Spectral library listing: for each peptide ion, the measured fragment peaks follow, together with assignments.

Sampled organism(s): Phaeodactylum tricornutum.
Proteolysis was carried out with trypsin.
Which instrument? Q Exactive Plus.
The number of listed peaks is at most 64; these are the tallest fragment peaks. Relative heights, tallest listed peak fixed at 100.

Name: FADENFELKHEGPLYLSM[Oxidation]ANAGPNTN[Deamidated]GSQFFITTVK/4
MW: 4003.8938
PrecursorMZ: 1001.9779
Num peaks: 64
286.113 16
313.149 29 int(PNT)
334.138 32 b3
347.226 38 y3
359.119 18 int(DEN)
448.274 97 y4
463.182 16 b4
560.200 16 b5-NH3
561.360 41 y5
577.229 19 b5
708.428 42 y6
768.885 39 y14-H2O++
769.379 46 y14-NH3++
777.891 35 y14++
797.891 21 y15-NH3++
800.399 10
814.896 16
855.501 54 y7
882.422 21
895.929 18 b15++
896.412 34
938.479 21
952.964 22
983.557 17 y8
984.536 24
985.505 24
986.975 21 b17-H2O++
995.986 18 b17++
996.471 16
1060.491 16 b18-H2O++
1061.506 19
1069.509 20 b18++
1070.592 30 y9
1071.581 22
1085.537 10
1105.535 25
1127.605 62 y10
1162.045 25 b20++
1166.574 18
1177.577 10
1188.564 17 b21-H2O++
1194.562 10
1197.570 17 b21++
1208.577 16
1213.561 24 b10-H2O
1214.579 19
1217.565 10 b22-NH3++
1224.616 17 y33+++
1226.068 14 b22++
1226.570 33 b22++ isotope
1242.630 100 y11
1325.674 18 y12-H2O
1343.670 52 y12
1360.622 19 b11
1418.651 10
1439.715 10 y13-H2O
1440.701 21 y13-NH3
1441.722 15
1457.714 18 y13
1536.776 19 y14-H2O
1537.762 21 y14-NH3
1554.797 25 y14
1611.806 18 y15
1903.927 10 b16
Reliability: 98%